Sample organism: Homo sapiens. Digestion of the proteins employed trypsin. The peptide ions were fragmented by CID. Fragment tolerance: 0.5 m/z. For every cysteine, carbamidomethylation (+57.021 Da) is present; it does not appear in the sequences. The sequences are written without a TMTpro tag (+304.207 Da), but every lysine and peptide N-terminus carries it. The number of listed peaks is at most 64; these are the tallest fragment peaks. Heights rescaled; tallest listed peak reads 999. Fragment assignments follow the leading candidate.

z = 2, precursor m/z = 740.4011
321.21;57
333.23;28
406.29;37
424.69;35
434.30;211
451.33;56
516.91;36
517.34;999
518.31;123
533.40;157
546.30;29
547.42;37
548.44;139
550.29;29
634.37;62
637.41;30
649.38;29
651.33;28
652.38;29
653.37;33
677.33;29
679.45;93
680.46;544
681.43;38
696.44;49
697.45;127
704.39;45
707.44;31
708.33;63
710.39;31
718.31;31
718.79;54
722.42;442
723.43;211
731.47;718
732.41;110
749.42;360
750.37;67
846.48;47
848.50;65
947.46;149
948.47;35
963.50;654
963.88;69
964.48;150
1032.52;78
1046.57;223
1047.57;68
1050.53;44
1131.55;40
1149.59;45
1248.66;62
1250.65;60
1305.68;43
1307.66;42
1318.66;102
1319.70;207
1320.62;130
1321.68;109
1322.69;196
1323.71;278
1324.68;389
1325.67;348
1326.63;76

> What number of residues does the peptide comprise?
Residues: 11.

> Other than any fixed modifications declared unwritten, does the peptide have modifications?
Negative.

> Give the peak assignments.
m/z 517.34: y5
m/z 846.48: y8 +DVD
m/z 947.46: y9 +T
m/z 1046.57: y10 +V
m/z 434.30: b1 +E
m/z 533.40: b2 +V
m/z 634.37: b3 +T
m/z 749.42: b4 +D
m/z 848.50: b5 +V
m/z 963.50: b6 +D
m/z 1050.53: b7 +S
m/z 1149.59: b8 +V
m/z 1248.66: b9 +V
m/z 1305.68: b10 +G
m/z 1032.52: b7-H2O
m/z 1131.55: b8-H2O
m/z 406.29: a1
m/z 518.31: y5 13C
m/z 750.37: b4 13C
m/z 948.47: y9 13C
m/z 1047.57: y10 13C

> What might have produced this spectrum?
  EVTDVDSVVGR (confidence 99%)

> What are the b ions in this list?
b1, b2, b3, b4, b5, b6, b7, b8, b9 and b10.

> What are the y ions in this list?
y5, y8, y9 and y10.

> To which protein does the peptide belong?
Dedicator of cytokinesis protein 8 (DOCK8, Q8NF50), residues 420 to 430.